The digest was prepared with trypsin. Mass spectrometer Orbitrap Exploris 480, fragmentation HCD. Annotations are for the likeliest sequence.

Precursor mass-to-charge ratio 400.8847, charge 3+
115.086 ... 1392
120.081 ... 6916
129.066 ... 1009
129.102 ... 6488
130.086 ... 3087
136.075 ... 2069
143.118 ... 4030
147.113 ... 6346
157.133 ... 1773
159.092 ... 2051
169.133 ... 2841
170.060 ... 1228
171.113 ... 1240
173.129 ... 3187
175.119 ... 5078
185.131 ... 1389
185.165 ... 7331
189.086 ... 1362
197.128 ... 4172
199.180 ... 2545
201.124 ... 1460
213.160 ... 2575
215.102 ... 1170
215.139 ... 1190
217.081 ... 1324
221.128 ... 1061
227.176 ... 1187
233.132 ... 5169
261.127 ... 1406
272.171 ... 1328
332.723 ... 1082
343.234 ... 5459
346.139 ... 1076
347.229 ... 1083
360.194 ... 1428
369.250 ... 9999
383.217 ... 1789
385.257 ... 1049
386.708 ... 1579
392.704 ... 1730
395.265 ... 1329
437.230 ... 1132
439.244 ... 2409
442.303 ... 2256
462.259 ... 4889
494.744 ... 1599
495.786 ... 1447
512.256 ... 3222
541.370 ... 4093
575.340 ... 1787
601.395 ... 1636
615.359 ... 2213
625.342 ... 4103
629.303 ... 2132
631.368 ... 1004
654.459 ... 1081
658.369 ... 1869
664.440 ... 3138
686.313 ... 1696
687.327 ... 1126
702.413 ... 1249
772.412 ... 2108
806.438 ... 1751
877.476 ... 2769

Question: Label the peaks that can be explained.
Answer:
* 175.119 = y1
* 383.217 = y3
* 512.256 = y4
* 625.342 = y5
* 772.412 = y6
* 386.708 = y6²⁺
* 437.230 = y7²⁺
* 494.744 = y8²⁺
* 213.160 = b2
* 185.165 = a2
* 120.081 = Imm-F

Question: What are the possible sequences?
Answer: IVDTFLEHAR
Match probability: 99%
Likely co-fragmented peptide: M[Oxidation]IVVPVK (2+, m/z 401.25): y1 147.113, b2 261.127, y3 343.234, b3 360.194, y4 442.303, y5 541.370, y6 654.459